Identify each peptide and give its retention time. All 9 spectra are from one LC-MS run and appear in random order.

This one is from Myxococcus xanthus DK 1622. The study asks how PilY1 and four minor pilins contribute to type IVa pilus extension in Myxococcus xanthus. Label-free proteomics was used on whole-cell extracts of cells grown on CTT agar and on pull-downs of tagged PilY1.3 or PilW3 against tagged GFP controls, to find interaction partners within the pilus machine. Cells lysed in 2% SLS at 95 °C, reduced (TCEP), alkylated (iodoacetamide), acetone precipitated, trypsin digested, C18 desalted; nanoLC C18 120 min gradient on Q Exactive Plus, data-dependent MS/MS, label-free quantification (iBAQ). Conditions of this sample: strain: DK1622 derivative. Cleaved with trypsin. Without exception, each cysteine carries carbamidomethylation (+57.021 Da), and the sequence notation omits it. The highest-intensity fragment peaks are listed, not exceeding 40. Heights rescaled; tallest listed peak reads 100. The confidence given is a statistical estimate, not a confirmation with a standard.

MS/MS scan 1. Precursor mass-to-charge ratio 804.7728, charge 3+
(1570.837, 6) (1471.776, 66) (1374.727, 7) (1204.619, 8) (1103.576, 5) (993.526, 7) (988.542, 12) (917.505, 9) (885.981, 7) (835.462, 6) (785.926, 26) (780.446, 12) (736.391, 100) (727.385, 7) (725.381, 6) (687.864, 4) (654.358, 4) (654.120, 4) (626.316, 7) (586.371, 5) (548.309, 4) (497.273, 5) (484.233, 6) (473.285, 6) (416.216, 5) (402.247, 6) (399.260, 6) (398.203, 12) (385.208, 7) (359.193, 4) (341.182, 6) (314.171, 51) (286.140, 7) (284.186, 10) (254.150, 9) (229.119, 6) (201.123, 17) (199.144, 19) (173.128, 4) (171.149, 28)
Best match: VVDLGSATVVPGLTDAHGHLAGLGR 99%
Marked peaks:
(1570.837, 6)(y(16)) (1471.776, 66)(y(15)) (1374.727, 7)(y(14)) (1204.619, 8)(y(12)) (1103.576, 5)(y(11)) (993.526, 7)(y(21)^2+) (988.542, 12)(y(10)) (917.505, 9)(y(9)) (885.981, 7)(y(18)^2+) (835.462, 6)(y(17)^2+) (785.926, 26)(y(16)^2+) (780.446, 12)(y(8)) (736.391, 100)(y(15)^2+) (727.385, 7)(y(15)-18^2+) (725.381, 6)(b(8)-18) (687.864, 4)(y(14)^2+) (654.358, 4)(n/a) (654.120, 4)(n/a) (626.316, 7)(n/a) (586.371, 5)(y(6)) (548.309, 4)(n/a) (497.273, 5)(n/a) (484.233, 6)(n/a) (473.285, 6)(y(5)) (416.216, 5)(n/a) (402.247, 6)(y(4)) (399.260, 6)(n/a) (398.203, 12)(n/a) (385.208, 7)(VDLG internal) (359.193, 4)(SATV internal) (341.182, 6)(n/a) (314.171, 51)(b(3)) (286.140, 7)(DLG internal) (284.186, 10)(n/a) (254.150, 9)(VPG internal) (229.119, 6)(DL internal) (201.123, 17)(TV internal) (199.144, 19)(b(2)) (173.128, 4)(TV-28 internal) (171.149, 28)(a(2))
Retention time: 44.9 min

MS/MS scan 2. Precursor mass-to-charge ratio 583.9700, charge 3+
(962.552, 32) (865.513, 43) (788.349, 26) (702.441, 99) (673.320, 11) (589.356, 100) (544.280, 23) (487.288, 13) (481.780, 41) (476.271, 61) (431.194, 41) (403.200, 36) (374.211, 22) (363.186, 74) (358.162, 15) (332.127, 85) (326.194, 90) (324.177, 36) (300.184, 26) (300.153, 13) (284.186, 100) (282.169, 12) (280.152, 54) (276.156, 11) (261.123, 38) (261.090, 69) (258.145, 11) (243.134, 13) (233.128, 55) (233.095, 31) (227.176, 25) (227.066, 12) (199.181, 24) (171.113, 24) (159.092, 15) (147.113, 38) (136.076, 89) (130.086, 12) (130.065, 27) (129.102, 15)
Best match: MEAVLEDPYILISEK 99%
Marked peaks:
(962.552, 32)(y(8)) (865.513, 43)(y(7)) (788.349, 26)(b(7)) (702.441, 99)(y(6)) (673.320, 11)(b(6)) (589.356, 100)(y(5)) (544.280, 23)(b(5)) (487.288, 13)(PYIL internal) (481.780, 41)(y(8)^2+) (476.271, 61)(y(4)) (431.194, 41)(b(4)) (403.200, 36)(a(4)) (374.211, 22)(n/a) (363.186, 74)(y(3)) (358.162, 15)(LED internal) (332.127, 85)(b(3)) (326.194, 90)(n/a) (324.177, 36)(n/a) (300.184, 26)(n/a) (300.153, 13)(EAV internal) (284.186, 100)(n/a) (282.169, 12)(n/a) (280.152, 54)(n/a) (276.156, 11)(y(2)) (261.123, 38)(PY internal) (261.090, 69)(b(2)) (258.145, 11)(y(2)-18) (243.134, 13)(LE internal) (233.128, 55)(PY-28 internal) (233.095, 31)(a(2)) (227.176, 25)(IL internal) (227.066, 12)(n/a) (199.181, 24)(IL-28 internal) (171.113, 24)(AV internal) (159.092, 15)(n/a) (147.113, 38)(y(1)) (136.076, 89)(imm Y) (130.086, 12)(y(1)-17) (130.065, 27)(n/a) (129.102, 15)(y(1)-18)
Retention time: 58.6 min

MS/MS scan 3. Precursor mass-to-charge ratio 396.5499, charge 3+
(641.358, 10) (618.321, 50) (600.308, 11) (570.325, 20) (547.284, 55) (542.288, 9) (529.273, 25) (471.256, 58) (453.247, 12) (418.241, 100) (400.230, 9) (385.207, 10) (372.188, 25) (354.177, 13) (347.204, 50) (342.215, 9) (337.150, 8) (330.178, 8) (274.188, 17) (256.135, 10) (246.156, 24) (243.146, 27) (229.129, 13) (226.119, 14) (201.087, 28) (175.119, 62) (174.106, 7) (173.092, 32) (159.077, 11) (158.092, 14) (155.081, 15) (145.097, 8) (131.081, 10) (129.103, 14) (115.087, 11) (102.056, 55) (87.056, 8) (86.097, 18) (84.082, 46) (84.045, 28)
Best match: NKEVVAEATAR 99%
Marked peaks:
(641.358, 10)(b(6)) (618.321, 50)(y(6)) (600.308, 11)(y(6)-18) (570.325, 20)(b(5)) (547.284, 55)(y(5)) (542.288, 9)(n/a) (529.273, 25)(y(5)-18) (471.256, 58)(b(4)) (453.247, 12)(b(4)-18) (418.241, 100)(y(4)) (400.230, 9)(y(4)-18) (385.207, 10)(n/a) (372.188, 25)(b(3)) (354.177, 13)(b(3)-18) (347.204, 50)(y(3)) (342.215, 9)(n/a) (337.150, 8)(n/a) (330.178, 8)(y(3)-17) (274.188, 17)(n/a) (256.135, 10)(n/a) (246.156, 24)(y(2)) (243.146, 27)(b(2)) (229.129, 13)(y(2)-17) (226.119, 14)(b(2)-17) (201.087, 28)(AE internal) (175.119, 62)(y(1)) (174.106, 7)(y(3)^2+) (173.092, 32)(AT internal) (159.077, 11)(n/a) (158.092, 14)(y(1)-17) (155.081, 15)(AT-18 internal) (145.097, 8)(AT-28 internal) (131.081, 10)(n/a) (129.103, 14)(n/a) (115.087, 11)(n/a) (102.056, 55)(imm E) (87.056, 8)(a(1)) (86.097, 18)(n/a) (84.082, 46)(imm K-17) (84.045, 28)(imm E-18)
Retention time: 6.9 min

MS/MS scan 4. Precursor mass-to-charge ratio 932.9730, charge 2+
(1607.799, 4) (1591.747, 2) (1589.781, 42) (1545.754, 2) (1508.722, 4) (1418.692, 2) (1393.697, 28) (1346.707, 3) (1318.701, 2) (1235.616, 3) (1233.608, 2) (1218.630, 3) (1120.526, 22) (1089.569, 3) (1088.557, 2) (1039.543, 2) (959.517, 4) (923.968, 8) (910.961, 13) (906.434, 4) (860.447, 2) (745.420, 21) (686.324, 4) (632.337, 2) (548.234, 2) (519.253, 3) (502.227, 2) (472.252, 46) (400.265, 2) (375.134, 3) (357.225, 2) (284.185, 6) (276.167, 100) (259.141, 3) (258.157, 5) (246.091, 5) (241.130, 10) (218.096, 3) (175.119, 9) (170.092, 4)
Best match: TRVDGTFEVDLLGADTR 99%
Marked peaks:
(1607.799, 4)(y(15)) (1591.747, 2)(n/a) (1589.781, 42)(b(15)) (1545.754, 2)(n/a) (1508.722, 4)(y(14)) (1418.692, 2)(n/a) (1393.697, 28)(y(13)) (1346.707, 3)(b(12)) (1318.701, 2)(a(12)) (1235.616, 3)(y(11)) (1233.608, 2)(b(11)) (1218.630, 3)(n/a) (1120.526, 22)(b(10)) (1089.569, 3)(y(10) M+1) (1088.557, 2)(y(10)) (1039.543, 2)(n/a) (959.517, 4)(y(9)) (923.968, 8)(precursor-18^2+) (910.961, 13)(n/a) (906.434, 4)(b(8)) (860.447, 2)(y(8)) (745.420, 21)(y(7)) (686.324, 4)(n/a) (632.337, 2)(y(6)) (548.234, 2)(n/a) (519.253, 3)(y(5)) (502.227, 2)(y(5)-17) (472.252, 46)(b(4)) (400.265, 2)(n/a) (375.134, 3)(n/a) (357.225, 2)(b(3)) (284.185, 6)(n/a) (276.167, 100)(y(2)) (259.141, 3)(y(2)-17) (258.157, 5)(b(2)) (246.091, 5)(n/a) (241.130, 10)(b(2)-17) (218.096, 3)(n/a) (175.119, 9)(y(1)) (170.092, 4)(n/a)
Retention time: 44.5 min

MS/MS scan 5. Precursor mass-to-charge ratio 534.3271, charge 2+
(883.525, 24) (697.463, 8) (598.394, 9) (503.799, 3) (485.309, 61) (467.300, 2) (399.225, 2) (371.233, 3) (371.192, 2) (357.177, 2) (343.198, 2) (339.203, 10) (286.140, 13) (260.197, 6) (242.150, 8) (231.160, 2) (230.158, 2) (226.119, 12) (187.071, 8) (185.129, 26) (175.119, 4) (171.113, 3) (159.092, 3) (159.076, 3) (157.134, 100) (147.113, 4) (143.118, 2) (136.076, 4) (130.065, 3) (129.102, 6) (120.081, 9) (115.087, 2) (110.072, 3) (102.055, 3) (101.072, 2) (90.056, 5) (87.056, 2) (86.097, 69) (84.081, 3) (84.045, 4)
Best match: AIGEVIPQLK 99%
Marked peaks:
(883.525, 24)(y(8)) (697.463, 8)(y(6)) (598.394, 9)(y(5)) (503.799, 3)(n/a) (485.309, 61)(y(4)) (467.300, 2)(y(4)-18) (399.225, 2)(IGEV internal) (371.233, 3)(y(3)-17) (371.192, 2)(b(4)) (357.177, 2)(n/a) (343.198, 2)(a(4)) (339.203, 10)(IPQ internal) (286.140, 13)(GEV internal) (260.197, 6)(y(2)) (242.150, 8)(b(3)) (231.160, 2)(n/a) (230.158, 2)(n/a) (226.119, 12)(PQ internal) (187.071, 8)(GE internal) (185.129, 26)(b(2)) (175.119, 4)(n/a) (171.113, 3)(IG internal) (159.092, 3)(n/a) (159.076, 3)(GE-28 internal) (157.134, 100)(a(2)) (147.113, 4)(y(1)) (143.118, 2)(IG-28 internal) (136.076, 4)(n/a) (130.065, 3)(n/a) (129.102, 6)(y(1)-18) (120.081, 9)(n/a) (115.087, 2)(n/a) (110.072, 3)(n/a) (102.055, 3)(imm E) (101.072, 2)(imm Q) (90.056, 5)(n/a) (87.056, 2)(n/a) (86.097, 69)(imm L/I) (84.081, 3)(imm K-17) (84.045, 4)(imm E-18)
Retention time: 39.0 min

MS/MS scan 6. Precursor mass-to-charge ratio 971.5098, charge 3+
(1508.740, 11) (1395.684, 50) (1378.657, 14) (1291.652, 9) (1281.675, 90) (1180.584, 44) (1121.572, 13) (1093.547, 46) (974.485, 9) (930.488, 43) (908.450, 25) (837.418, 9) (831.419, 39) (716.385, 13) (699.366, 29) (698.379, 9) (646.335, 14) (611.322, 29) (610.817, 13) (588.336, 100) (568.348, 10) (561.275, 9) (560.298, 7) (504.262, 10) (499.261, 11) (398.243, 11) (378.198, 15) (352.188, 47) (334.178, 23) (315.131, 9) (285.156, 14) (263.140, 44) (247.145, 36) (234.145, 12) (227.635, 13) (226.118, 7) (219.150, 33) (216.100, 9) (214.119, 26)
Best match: FVAQDYIAVNVALINTSYVDQPLGSSK 99%
Marked peaks:
(1508.740, 11)(y(14)) (1395.684, 50)(y(13)) (1378.657, 14)(y(13)-17) (1291.652, 9)(b(12)) (1281.675, 90)(n/a) (1180.584, 44)(y(11)) (1121.572, 13)(b(10)) (1093.547, 46)(y(10)) (974.485, 9)(n/a) (930.488, 43)(y(9)) (908.450, 25)(b(8)) (837.418, 9)(b(7)) (831.419, 39)(y(8)) (716.385, 13)(y(7)) (699.366, 29)(y(7)-17) (698.379, 9)(y(7)-18) (646.335, 14)(n/a) (611.322, 29)(n/a) (610.817, 13)(n/a) (588.336, 100)(y(6)) (568.348, 10)(n/a) (561.275, 9)(b(5)) (560.298, 7)(n/a) (504.262, 10)(n/a) (499.261, 11)(n/a) (398.243, 11)(n/a) (378.198, 15)(y(4)) (352.188, 47)(n/a) (334.178, 23)(n/a) (315.131, 9)(AQD internal) (285.156, 14)(AVN internal) (263.140, 44)(YV internal) (247.145, 36)(b(2)) (234.145, 12)(y(2)) (227.635, 13)(n/a) (226.118, 7)(QP internal) (219.150, 33)(a(2)) (216.100, 9)(NT internal) (214.119, 26)(VN internal)
Retention time: 65.5 min

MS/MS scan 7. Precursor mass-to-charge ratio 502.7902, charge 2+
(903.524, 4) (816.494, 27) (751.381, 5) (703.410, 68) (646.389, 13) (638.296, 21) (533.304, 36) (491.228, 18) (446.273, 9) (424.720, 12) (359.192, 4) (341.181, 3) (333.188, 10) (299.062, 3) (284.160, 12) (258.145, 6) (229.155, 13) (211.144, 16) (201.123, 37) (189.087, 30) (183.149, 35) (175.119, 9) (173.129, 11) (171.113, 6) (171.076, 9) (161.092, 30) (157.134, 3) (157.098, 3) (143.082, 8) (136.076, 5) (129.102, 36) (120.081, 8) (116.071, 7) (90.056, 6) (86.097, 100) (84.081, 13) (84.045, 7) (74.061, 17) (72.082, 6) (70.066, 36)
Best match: TSLGLSLGTR 99%
Marked peaks:
(903.524, 4)(y(9)) (816.494, 27)(y(8)) (751.381, 5)(n/a) (703.410, 68)(y(7)) (646.389, 13)(y(6)) (638.296, 21)(n/a) (533.304, 36)(y(5)) (491.228, 18)(n/a) (446.273, 9)(y(4)) (424.720, 12)(n/a) (359.192, 4)(b(4)) (341.181, 3)(b(4)-18) (333.188, 10)(y(3)) (299.062, 3)(n/a) (284.160, 12)(b(3)-18) (258.145, 6)(SLG internal) (229.155, 13)(n/a) (211.144, 16)(n/a) (201.123, 37)(SL internal) (189.087, 30)(b(2)) (183.149, 35)(n/a) (175.119, 9)(y(1)) (173.129, 11)(SL-28 internal) (171.113, 6)(LG internal) (171.076, 9)(b(2)-18) (161.092, 30)(a(2)) (157.134, 3)(n/a) (157.098, 3)(n/a) (143.082, 8)(n/a) (136.076, 5)(n/a) (129.102, 36)(n/a) (120.081, 8)(n/a) (116.071, 7)(n/a) (90.056, 6)(n/a) (86.097, 100)(imm L/I) (84.081, 13)(n/a) (84.045, 7)(n/a) (74.061, 17)(a(1)) (72.082, 6)(n/a) (70.066, 36)(n/a)
Retention time: 31.6 min

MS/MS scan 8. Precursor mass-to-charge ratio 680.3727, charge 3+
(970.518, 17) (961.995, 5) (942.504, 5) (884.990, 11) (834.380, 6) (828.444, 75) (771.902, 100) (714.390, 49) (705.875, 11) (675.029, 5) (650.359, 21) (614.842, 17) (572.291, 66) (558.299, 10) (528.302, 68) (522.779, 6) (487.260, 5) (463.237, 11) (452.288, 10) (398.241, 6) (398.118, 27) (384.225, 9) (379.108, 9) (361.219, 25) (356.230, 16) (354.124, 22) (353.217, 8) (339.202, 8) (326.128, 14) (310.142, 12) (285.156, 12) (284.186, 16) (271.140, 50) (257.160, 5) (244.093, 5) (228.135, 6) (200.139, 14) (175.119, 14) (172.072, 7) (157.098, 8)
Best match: VGNLLDQALAAGANRVDSVR 99%
Marked peaks:
(970.518, 17)(y(19)^2+) (961.995, 5)(n/a) (942.504, 5)(n/a) (884.990, 11)(y(17)^2+) (834.380, 6)(n/a) (828.444, 75)(y(16)^2+) (771.902, 100)(y(15)^2+) (714.390, 49)(y(14)^2+) (705.875, 11)(y(14)-17^2+) (675.029, 5)(n/a) (650.359, 21)(y(13)^2+) (614.842, 17)(y(12)^2+) (572.291, 66)(n/a) (558.299, 10)(y(11)^2+) (528.302, 68)(n/a) (522.779, 6)(y(10)^2+) (487.260, 5)(y(9)^2+) (463.237, 11)(n/a) (452.288, 10)(n/a) (398.241, 6)(GNLL internal) (398.118, 27)(n/a) (384.225, 9)(b(4)) (379.108, 9)(n/a) (361.219, 25)(y(3)) (356.230, 16)(a(4)) (354.124, 22)(n/a) (353.217, 8)(n/a) (339.202, 8)(n/a) (326.128, 14)(n/a) (310.142, 12)(n/a) (285.156, 12)(GNL internal) (284.186, 16)(n/a) (271.140, 50)(b(3)) (257.160, 5)(y(2)-17) (244.093, 5)(DQ internal) (228.135, 6)(NL internal) (200.139, 14)(NL-28 internal) (175.119, 14)(y(1)) (172.072, 7)(GN internal) (157.098, 8)(b(2))
Retention time: 50.3 min

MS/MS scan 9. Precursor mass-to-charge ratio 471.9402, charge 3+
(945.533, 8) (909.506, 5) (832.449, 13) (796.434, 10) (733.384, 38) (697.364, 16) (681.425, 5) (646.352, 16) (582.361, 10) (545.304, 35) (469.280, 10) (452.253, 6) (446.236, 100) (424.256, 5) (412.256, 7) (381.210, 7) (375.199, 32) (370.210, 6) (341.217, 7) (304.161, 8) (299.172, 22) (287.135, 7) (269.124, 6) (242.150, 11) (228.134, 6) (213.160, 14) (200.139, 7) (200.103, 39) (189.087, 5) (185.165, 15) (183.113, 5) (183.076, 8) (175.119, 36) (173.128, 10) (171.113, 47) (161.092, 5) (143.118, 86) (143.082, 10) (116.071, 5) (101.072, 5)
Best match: GLAQVLVSTVAAER 99%
Marked peaks:
(945.533, 8)(y(9)) (909.506, 5)(n/a) (832.449, 13)(y(8)) (796.434, 10)(n/a) (733.384, 38)(y(7)) (697.364, 16)(n/a) (681.425, 5)(b(7)) (646.352, 16)(y(6)) (582.361, 10)(b(6)) (545.304, 35)(y(5)) (469.280, 10)(b(5)) (452.253, 6)(b(5)-17) (446.236, 100)(y(4)) (424.256, 5)(n/a) (412.256, 7)(LAQV internal) (381.210, 7)(n/a) (375.199, 32)(y(3)) (370.210, 6)(b(4)) (341.217, 7)(QVL internal) (304.161, 8)(y(2)) (299.172, 22)(AQV internal) (287.135, 7)(y(2)-17) (269.124, 6)(n/a) (242.150, 11)(b(3)) (228.134, 6)(QV internal) (213.160, 14)(VL internal) (200.139, 7)(QV-28 internal) (200.103, 39)(AQ internal) (189.087, 5)(ST internal) (185.165, 15)(VL-28 internal) (183.113, 5)(n/a) (183.076, 8)(n/a) (175.119, 36)(y(1)) (173.128, 10)(n/a) (171.113, 47)(b(2)) (161.092, 5)(ST-28 internal) (143.118, 86)(a(2)) (143.082, 10)(AA internal) (116.071, 5)(n/a) (101.072, 5)(imm Q)
Retention time: 55.0 min